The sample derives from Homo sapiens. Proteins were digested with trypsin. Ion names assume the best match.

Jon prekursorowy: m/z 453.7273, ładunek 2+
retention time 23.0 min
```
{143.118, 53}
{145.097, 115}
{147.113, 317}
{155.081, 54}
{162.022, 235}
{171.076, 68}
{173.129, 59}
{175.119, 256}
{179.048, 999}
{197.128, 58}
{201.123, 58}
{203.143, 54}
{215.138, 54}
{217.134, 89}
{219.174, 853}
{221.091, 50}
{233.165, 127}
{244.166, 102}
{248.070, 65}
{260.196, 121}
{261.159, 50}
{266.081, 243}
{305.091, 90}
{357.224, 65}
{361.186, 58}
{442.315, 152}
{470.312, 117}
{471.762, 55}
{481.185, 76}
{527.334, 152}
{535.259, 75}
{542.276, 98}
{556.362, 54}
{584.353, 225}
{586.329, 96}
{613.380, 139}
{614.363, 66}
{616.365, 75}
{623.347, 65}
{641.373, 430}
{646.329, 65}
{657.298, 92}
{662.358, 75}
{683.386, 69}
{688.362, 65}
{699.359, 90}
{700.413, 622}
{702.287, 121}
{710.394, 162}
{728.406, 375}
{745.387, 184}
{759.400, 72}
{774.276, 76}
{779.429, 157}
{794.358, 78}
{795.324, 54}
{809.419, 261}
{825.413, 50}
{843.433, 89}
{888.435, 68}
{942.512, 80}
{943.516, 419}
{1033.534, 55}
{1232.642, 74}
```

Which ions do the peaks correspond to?
- y1, 179.048
- a8, 700.413
- b7, 641.373
- b8, 728.406
- y2, 266.081
- b6, 584.353
- b8-18, 710.394
- a4, 442.315
- b5, 527.334
- a7, 613.380
- b4, 470.312
- y3-18, 305.091
- b3, 357.224
- y2-18, 248.070

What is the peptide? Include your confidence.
{"RISIGGGSC[+57.0215]": "firm"}

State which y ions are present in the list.
y1 and y2.

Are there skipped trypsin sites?
1 found, after R1.

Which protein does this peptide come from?
Keratin, type II cytoskeletal 6A (KRT6A, P02538), residues 69 to 77 (not unique: other genes encoding it, 2).

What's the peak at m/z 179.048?
At m/z 179.048 the ion is y1, which denotes the last residue (C), charge 1+.